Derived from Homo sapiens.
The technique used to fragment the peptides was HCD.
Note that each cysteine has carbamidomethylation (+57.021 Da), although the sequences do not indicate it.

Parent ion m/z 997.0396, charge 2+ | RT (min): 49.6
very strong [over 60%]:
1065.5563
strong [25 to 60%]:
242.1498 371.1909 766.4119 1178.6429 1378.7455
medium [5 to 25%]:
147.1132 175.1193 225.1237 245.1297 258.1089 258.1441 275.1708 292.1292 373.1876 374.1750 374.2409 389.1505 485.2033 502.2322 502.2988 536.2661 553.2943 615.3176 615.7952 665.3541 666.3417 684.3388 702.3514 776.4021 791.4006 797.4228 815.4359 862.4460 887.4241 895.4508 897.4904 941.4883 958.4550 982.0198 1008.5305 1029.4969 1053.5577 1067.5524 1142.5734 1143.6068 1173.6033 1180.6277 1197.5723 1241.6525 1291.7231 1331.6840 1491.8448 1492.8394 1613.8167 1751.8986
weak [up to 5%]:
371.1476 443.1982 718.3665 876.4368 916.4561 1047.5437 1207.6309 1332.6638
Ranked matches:
  LQEMLSLLGLETYQVQK (prob. 99%)
Precursor mass error: +2.2 ppm | Share of listed intensity explained: 70% | Protein: Up-regulator of cell proliferation (URGCP, Q8TCY9) | Protein positions: 73-89 | Stretches of unproven order: L1-Q2
Peaks accounted for: y1 (147.1132), b2-NH3 (225.1237), b2 (242.1498), internal ML (245.1297), internal QE (258.1089), y2-NH3 (258.1441), y2 (275.1708), internal YQ (292.1292), b3 (371.1909), internal EML (374.1750), y3 (374.2409), internal QEM (389.1505), b4-NH3 (485.2033), b4 (502.2322), y4 (502.2988), b5 (615.3176), y5 (665.3541), b6-H2O (684.3388), b6 (702.3514), y6 (766.4119), b7-H2O (797.4228), b7 (815.4359), y7 (895.4508), y8 (1008.5305), y9-H2O (1047.5437), y9 (1065.5563), y10 (1178.6429), y11 (1291.7231), y12 (1378.7455), y13 (1491.8448), y13 M+1 (1492.8394), y15 (1751.8986)